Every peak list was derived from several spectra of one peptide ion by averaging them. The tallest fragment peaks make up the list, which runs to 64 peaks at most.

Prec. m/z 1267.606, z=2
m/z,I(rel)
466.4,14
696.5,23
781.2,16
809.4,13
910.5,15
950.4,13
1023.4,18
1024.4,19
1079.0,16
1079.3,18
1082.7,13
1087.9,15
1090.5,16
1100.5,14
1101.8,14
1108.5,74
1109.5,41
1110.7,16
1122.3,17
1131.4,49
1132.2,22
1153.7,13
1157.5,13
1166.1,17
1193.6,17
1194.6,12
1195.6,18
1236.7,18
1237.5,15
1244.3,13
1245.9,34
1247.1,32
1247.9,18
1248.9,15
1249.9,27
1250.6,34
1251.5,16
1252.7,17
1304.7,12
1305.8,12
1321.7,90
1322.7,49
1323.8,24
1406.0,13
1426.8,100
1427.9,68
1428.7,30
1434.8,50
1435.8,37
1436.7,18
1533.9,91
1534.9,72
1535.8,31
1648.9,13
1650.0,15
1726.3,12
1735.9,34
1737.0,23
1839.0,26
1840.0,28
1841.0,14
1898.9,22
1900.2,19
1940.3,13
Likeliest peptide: SWSQFYSDVLGRPTTLTEMMGK, 0.99
Modifications: none
Formula: C112H172N28O35S2
Share of listed intensity explained: 62%
Backbone bonds with an ion: 13 of 21
Source protein: UDP-glucuronosyltransferase 2B1 (Ugt2b1, P09875)
Taxon: Rattus norvegicus
Order taken from the database: S1-W2, S3-F5, G11-R12, P13-T14, T17-E18, G21-K22
What each peak is:
mz,ion
466.4,y4
696.5,y6
809.4,y7
910.5,y8
1090.5,y10-18
1100.5,b9
1108.5,y10
1109.5,y10 isotope
1131.4,y20(2+)
1166.1,b20(2+)
1195.6,b10-18
1252.7,b11-18
1304.7,y12-17
1305.8,y12-17 isotope
1321.7,y12
1322.7,y12 isotope
1426.8,b12
1427.9,b12 isotope
1434.8,y13
1435.8,y13 isotope
1533.9,y14
1534.9,y14 isotope
1648.9,y15
1650.0,y15 isotope
1735.9,y16
1737.0,y16 isotope
1839.0,b16
1840.0,b16 isotope
1898.9,y17

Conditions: Sample from Rattus norvegicus. Dissociation method: CID. Fragment m/z values are accurate only to about 0.5.